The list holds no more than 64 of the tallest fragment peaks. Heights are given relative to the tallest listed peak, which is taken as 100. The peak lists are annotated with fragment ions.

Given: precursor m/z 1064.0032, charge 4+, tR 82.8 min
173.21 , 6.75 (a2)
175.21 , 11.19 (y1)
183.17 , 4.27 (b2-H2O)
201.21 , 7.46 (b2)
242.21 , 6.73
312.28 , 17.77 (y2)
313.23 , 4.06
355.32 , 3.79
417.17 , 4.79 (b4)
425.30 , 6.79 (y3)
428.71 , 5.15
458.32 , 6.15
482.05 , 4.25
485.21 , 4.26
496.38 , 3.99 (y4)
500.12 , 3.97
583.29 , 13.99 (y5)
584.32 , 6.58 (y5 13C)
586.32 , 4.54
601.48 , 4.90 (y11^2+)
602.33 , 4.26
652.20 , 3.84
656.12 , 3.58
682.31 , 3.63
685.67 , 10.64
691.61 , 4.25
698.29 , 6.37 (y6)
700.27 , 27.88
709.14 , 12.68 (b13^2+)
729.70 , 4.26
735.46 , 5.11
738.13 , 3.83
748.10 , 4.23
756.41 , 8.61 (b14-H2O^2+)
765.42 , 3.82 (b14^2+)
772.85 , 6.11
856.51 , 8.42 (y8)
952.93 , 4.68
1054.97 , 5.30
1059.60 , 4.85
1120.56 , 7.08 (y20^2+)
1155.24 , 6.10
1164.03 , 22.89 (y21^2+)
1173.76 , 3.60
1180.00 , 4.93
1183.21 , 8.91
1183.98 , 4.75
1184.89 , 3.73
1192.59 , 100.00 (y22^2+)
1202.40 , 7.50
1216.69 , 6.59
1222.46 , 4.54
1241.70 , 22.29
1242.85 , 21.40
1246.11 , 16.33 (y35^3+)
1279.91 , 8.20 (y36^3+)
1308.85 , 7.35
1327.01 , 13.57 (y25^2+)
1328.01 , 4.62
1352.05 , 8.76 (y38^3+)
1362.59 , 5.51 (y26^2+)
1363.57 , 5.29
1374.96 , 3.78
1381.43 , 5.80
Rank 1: ISESTAQNYAHLTIAGLVGSIDN(deam)DFC(cam)GTDMTIGTDSALHR
P(correct): 70%
Neutral mass: 4251.984 Da

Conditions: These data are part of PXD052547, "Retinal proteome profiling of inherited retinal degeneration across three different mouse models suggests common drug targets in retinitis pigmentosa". Sample from Mus musculus. Recorded for this sample: material: retina; genotype: RhoP23H/WT heterozygous; health: retinitis pigmentosa model (autosomal dominant). Digest: trypsin. The instrument was Orbitrap Fusion Lumos, and the fragmentation method was HCD. Fragment m/z values are accurate only to about 0.5.